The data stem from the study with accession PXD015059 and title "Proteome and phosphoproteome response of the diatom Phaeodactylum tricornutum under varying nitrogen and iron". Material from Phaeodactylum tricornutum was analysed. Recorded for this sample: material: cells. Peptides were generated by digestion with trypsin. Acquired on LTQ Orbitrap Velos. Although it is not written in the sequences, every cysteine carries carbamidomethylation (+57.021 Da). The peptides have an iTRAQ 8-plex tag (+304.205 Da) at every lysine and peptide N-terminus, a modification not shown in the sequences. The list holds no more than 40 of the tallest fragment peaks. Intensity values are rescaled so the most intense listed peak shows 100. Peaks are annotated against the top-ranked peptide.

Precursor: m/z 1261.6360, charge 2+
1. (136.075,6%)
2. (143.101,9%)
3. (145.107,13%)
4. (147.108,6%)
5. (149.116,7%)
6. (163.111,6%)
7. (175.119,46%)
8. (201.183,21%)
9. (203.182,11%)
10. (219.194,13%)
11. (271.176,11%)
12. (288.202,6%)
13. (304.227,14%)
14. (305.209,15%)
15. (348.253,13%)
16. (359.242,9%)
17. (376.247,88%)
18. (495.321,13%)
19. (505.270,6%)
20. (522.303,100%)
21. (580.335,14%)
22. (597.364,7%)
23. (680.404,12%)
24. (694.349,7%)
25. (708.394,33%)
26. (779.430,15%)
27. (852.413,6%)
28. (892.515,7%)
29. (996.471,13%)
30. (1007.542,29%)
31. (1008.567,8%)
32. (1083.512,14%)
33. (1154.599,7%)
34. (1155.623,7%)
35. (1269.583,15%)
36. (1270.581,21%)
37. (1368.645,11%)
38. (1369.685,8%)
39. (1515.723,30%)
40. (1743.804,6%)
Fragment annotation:
175.119 → y1 +R
288.202 → y2 +I
359.242 → y3 +A
522.303 → y4 +Y
694.349 → y6 +GD
852.413 → y8 +GT
996.471 → y10 +GS
1083.512 → y11 +S
1269.583 → y12 +W
1368.645 → y13 +V
1515.723 → y14 +F
1743.804 → y16 +LD
376.247 → b1 +A
580.335 → b3 +FG
708.394 → b4 +Q
779.430 → b5 +A
892.515 → b6 +L
1007.542 → b7 +D
1154.599 → b8 +F
271.176 → y2-NH3
505.270 → y4-NH3
348.253 → a1
495.321 → a2
680.404 → a4
136.075 → imm(Y)
305.209 → cleaved tag
1270.581 → y12 isotope
Top hit: AFGQALDFVWSGSGTGDYAIR
Reliability: confident, 99%
Lower-ranked matches: none found
Modified residues: only the fixed ones | Formula: C108[13C]7H168N29[15N]O34 | Monoisotopic mass: 2521.2544 Da | Explained intensity: 81% | Cleavages seen: 16 of 20 | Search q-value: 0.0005 | Observed mass: 2521.257 Da | Residues the ladder does not order: F2-G3, G12-S13, G14-T15, G16-D17